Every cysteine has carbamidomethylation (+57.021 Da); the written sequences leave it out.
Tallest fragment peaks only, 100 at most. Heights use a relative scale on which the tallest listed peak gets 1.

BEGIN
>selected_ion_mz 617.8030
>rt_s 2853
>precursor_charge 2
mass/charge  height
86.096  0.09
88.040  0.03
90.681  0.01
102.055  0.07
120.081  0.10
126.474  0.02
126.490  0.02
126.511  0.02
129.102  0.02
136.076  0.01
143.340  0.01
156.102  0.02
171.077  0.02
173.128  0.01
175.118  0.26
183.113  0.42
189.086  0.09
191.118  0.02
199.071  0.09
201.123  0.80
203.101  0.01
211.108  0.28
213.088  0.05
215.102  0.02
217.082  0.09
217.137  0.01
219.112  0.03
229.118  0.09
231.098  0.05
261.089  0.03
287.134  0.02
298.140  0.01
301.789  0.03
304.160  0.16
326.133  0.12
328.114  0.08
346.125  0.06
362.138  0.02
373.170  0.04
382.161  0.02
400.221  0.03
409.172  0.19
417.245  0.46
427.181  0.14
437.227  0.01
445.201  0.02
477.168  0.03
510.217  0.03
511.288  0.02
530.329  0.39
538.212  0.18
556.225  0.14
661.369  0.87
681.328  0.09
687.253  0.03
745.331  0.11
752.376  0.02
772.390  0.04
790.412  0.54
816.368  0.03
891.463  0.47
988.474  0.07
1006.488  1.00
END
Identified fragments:
175.118,y1 +R
304.160,y2 +E
417.245,y3 +L
530.329,y4 +I
661.369,y5 +M
790.412,y6 +E
891.463,y7 +T
1006.488,y8 +D
229.118,b2 +EV
287.134,y2-NH3
400.221,y3-NH3
437.227,y7-H2O²⁺
988.474,y8-H2O
211.108,b2-H2O
326.133,b3-H2O
427.181,b4-H2O
556.225,b5-H2O
102.055,a1
201.123,a2
189.086,DT-CO internal
199.071,DT-H2O internal
203.101,TE-CO internal
213.088,TE-H2O internal
215.102,VD internal
217.082,DT internal
231.098,TE internal
261.089,EM internal
328.114,DTE-H2O internal
346.125,DTE internal
362.138,TEM internal
477.168,DTEM internal
86.096,imm L/I
88.040,imm D
Candidate peptides:
1. EVDTEMILER (firm)
PTMs: none
Chemical formula: C51H87N13O20S
Precursor mass error: +0.3 ppm
Intensity explained: 81%
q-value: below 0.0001
From protein: FAD-binding domain-containing protein (SMACR_07304, A0A8S8ZJW4)
Position in protein: 397-406
Order not shown by the fragments: E1-V2

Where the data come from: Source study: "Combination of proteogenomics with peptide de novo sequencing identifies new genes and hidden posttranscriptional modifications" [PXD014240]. Source species: Sordaria macrospora. The sample: strain: R19027 (wild type); genotype: wild type; genome: PRJNA391581; material: mycelium; time: 7 days; medium: BMM liquid medium; method: trypsin digestion, pH 8. Cleaved with trypsin.